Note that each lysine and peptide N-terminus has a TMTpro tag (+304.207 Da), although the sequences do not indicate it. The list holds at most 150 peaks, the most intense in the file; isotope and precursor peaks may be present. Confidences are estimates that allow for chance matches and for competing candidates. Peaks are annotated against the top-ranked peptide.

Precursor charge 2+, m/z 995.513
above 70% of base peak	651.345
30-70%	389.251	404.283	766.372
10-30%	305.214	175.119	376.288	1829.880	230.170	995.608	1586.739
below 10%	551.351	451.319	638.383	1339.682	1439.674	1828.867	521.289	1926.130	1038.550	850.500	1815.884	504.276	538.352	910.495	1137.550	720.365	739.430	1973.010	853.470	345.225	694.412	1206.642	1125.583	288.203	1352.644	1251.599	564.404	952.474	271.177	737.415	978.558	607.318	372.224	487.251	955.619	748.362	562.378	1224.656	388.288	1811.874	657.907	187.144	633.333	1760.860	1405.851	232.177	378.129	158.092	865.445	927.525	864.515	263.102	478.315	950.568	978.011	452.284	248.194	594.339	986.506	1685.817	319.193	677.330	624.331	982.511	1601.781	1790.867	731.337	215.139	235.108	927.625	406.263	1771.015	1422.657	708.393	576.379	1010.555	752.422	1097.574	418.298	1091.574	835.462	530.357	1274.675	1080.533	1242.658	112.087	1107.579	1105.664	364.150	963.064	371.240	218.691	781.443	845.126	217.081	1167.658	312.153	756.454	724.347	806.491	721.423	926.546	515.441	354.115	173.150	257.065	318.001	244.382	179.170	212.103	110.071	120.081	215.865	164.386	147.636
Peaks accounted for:
175.119: y1
288.203: y2
389.251: y3
504.276: y4
651.345: y5
766.372: y6
865.445: y7
952.474: y8
1080.533: y9
1137.550: y10
1251.599: y11
1352.644: y12
1439.674: y13
1586.739: y14
404.283: b1
551.351: b2
638.383: b3
739.430: b4
853.470: b5
910.495: b6
1038.550: b7
1125.583: b8
1224.656: b9
1339.682: b10
1601.781: b12
158.092: y1-NH3
271.177: y2-NH3
371.240: y3-H2O
372.224: y3-NH3
487.251: y4-NH3
633.333: y5-H2O
748.362: y6-H2O
1422.657: y13-NH3
721.423: b4-H2O
835.462: b5-H2O
1107.579: b8-H2O
1206.642: b9-H2O
376.288: a1
1010.555: a7
986.506: precursor-H2O²⁺
187.144: internal TI-CO
215.139: internal TI
217.081: internal DT
235.108: internal FS
263.102: internal N(+0.98)F
364.150: internal FDT
378.129: internal N(+0.98)FD
112.087: imm. R-NH3
120.081: imm. F
305.214: tag ion
Proposed peptides:
1. VFSTNGQSVN(+0.98)FDTIR | secure, 99%
Modifications: deamidation on N10
Monoisotopic mass: 1989.0128 Da
Source protein: Pulmonary surfactant-associated protein A (Sftpa1, P35242)
Location: 138-152
Observed mass: 1989.011 Da
Order not fixed by the main ion series: none

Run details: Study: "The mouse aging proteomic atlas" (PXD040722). The specimen is from Mus musculus. Sample details: strain: C57BL/6J; genotype: wild type; mixed in run: ages 6, 15, 24 and 30 months. Enzyme used for proteolysis: trypsin. MS instrument: Orbitrap Fusion Lumos.